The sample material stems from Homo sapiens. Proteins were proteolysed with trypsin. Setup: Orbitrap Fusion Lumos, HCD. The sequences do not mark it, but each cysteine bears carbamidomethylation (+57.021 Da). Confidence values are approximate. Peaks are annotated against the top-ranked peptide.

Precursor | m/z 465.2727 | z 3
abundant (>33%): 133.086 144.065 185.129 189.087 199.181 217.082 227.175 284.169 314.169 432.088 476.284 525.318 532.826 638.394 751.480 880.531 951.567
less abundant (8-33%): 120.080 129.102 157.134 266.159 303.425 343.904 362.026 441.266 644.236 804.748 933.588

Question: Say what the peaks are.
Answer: 284.169 = y2 +HK | 525.318 = y4 +QI | 638.394 = y5 +L | 751.480 = y6 +L | 880.531 = y7 +E | 951.567 = y8 +A | 476.284 = y8++ | 532.826 = y9++ +L | 217.082 = b2 +DT | 129.102 = y1-H2O | 266.159 = y2-H2O | 189.087 = a2 | 157.134 = LA-CO internal | 185.129 = LA internal | 199.181 = IL-CO internal | 227.175 = IL internal | 314.169 = LAE internal

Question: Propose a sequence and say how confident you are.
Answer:
#1 DTILAELLQIHK [near certain, 99%]

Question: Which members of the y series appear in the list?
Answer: y2, y4, y5, y6, y7, y8 and y9.

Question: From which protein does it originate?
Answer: Transcriptional regulator ATRX (ATRX, P46100), residues 2234 to 2245.